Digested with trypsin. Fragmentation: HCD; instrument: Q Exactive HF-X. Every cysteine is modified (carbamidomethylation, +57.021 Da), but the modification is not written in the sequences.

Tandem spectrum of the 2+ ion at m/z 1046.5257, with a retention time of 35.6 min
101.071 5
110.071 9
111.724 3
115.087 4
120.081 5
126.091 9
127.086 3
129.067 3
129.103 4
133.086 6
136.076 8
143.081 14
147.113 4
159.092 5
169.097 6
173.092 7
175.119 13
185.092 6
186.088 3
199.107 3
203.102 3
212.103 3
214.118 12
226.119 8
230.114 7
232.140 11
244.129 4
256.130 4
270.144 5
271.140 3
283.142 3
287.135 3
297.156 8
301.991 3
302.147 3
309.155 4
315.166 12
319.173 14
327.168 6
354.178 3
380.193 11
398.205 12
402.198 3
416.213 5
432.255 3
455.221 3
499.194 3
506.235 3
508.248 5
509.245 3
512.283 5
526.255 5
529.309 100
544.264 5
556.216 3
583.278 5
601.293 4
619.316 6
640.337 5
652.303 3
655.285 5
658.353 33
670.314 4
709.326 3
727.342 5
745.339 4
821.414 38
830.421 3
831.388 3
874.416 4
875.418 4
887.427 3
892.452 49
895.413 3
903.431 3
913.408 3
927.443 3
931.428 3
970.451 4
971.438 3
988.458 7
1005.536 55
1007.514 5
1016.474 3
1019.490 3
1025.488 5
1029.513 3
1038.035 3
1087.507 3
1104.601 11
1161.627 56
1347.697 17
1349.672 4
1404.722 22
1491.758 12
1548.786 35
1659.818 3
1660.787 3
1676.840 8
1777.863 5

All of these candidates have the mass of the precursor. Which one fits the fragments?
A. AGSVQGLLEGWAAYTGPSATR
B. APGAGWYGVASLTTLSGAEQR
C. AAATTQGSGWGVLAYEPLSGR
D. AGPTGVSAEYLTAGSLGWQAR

C.

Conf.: 99%
Peak identities:
101.07: imm. Q
115.09: a2
136.08: imm. Y
143.08: b2
159.09: imm. W
173.09: int(AT)
175.12: y1
185.09: int(TT-18)
186.09: int(QG)
203.10: int(TT)
212.10: int(TQ-18)
214.12: b3
226.12: int(AAT-18)
230.11: int(TQ)
232.14: y2
244.13: int(AAT)
287.14: int(TQG)
297.16: b4-18
302.15: y3-17
315.17: b4
319.17: y3
398.21: b5-18
402.20: int(ATTQ)
416.21: b5
432.26: y4
512.28: y5-17
526.26: b6-18
529.31: y5
544.26: b6
583.28: b7-18
601.29: b7
640.34: y6-18
658.35: y6
670.31: b8-18
727.34: b9-18
745.34: b9
821.41: y7
830.42: y16-17^2
875.42: y8-17
892.45: y8
903.43: a10
913.41: b10-18
931.43: b10
988.46: b11
1005.54: y9
1087.51: b12
1104.60: y10
1161.63: y11
1347.70: y12
1404.72: y13
1491.76: y14
1548.79: y15
1659.82: y16-17
1660.79: b17
1676.84: y16
1777.86: y17